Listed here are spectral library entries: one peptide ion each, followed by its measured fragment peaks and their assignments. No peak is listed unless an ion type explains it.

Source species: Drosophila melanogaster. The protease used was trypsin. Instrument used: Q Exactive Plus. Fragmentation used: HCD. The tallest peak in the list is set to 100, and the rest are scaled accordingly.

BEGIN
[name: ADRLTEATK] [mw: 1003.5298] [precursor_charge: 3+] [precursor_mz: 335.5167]
MZ  Relative intensity %  label
74.061  34.4  y1^2
84.045  19.2  imm(E-H2O)
84.081  59.2  imm(K-NH3)
86.097  100.0  imm(L/I)
88.040  11.2  imm(D)
102.055  20.0  imm(E)
112.087  7.9  imm(R-NH3)
129.102  86.1  y1-H2O
130.086  24.8  y1-NH3
147.113  45.4  y1
230.150  6.2  y2-H2O
248.160  14.8  y2
319.198  21.4  y3
343.174  15.3  b3
371.241  13.6  int(RLT)
409.740  7.0  y7^2
430.229  8.9  y4-H2O
448.242  13.5  y4
467.254  48.8  y8^2
557.302  5.3  b5
686.348  5.8  b6
END
Match probability: 0.99